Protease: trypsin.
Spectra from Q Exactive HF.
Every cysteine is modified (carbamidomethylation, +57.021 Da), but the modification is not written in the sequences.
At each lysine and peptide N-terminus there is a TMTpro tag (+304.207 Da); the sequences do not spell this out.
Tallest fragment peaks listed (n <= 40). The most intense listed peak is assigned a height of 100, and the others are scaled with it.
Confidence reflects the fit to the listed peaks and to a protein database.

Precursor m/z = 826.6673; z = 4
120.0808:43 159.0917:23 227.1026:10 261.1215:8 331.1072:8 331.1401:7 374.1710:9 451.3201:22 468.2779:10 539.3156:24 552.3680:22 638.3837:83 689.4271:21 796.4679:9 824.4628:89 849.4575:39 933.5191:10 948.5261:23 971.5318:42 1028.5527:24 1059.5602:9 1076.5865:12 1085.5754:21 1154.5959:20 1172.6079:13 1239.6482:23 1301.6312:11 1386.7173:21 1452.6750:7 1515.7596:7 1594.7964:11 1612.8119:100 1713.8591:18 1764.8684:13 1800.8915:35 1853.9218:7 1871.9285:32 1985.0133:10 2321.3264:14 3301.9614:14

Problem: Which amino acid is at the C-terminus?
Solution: K, that is, lysine.

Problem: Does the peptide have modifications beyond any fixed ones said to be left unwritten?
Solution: Yes, as follows: oxidation on M9.

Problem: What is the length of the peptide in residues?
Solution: Peptide length = 23 residues.

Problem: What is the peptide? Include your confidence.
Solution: YAVWFGGSM(+15.99)LASTPEFYQVCHTK 0.99

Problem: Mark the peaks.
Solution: y1 at 451.3201 | y2 at 552.3680 | y3 at 689.4271 | y4 at 849.4575 | y5 at 948.5261 | y6 at 1076.5865 | y7 at 1239.6482 | y8 at 1386.7173 | y9 at 1515.7596 | y10 at 1612.8119 | y11 at 1713.8591 | y12 at 1800.8915 | y13 at 1871.9285 | y14 at 1985.0133 | b1 at 468.2779 | b2 at 539.3156 | b3 at 638.3837 | b4 at 824.4628 | b5 at 971.5318 | b6 at 1028.5527 | b7 at 1085.5754 | b8 at 1172.6079 | y6-NH3 at 1059.5602 | y10-H2O at 1594.7964 | y13-H2O at 1853.9218 | b8-H2O at 1154.5959 | b9-H2O at 1301.6312 | a4 at 796.4679 | internal PE at 227.1026 | internal PEF at 374.1710 | imm F at 120.0808 | imm W at 159.0917

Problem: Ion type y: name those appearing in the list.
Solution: y1, y2, y3, y4, y5, y6, y7, y8, y9, y10, y11, y12, y13 and y14.

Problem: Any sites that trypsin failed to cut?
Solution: No missed cleavages.